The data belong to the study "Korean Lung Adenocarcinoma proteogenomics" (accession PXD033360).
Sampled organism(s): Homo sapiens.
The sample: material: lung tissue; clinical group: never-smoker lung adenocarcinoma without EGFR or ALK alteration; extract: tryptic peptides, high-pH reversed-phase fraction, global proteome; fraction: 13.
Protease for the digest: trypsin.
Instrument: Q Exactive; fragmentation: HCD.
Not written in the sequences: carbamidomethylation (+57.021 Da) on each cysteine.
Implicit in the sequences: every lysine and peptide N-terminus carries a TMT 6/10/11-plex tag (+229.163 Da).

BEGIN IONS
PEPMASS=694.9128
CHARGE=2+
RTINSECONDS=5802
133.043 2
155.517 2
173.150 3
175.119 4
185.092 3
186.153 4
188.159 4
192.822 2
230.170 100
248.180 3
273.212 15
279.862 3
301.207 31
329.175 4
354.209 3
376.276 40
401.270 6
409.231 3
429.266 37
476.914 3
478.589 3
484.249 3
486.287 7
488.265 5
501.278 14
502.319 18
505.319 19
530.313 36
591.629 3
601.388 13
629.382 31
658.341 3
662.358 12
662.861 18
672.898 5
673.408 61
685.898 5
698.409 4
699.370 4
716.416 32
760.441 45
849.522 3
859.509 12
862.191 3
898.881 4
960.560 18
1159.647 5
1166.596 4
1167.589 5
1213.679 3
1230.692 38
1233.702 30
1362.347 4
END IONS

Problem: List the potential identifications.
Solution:
* AQTVSPAEK | 99%

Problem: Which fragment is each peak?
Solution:
ion	m/z
internal SP	185.092
tag ion	230.170
a1	273.212
b1	301.207
y1	376.276
a2	401.270
b2	429.266
a3	502.319
y2	505.319
b3	530.313
a4	601.388
b4	629.382
y4	673.408
b5-H2O	698.409
b5	716.416
y5	760.441
y6	859.509
y7	960.560

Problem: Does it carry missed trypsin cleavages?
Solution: Missed sites: 0.

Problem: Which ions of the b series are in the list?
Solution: b1, b2, b3, b4 and b5.

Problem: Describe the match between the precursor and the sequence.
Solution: Since the calculated m/z is 694.9111, the error works out to +2.4 ppm.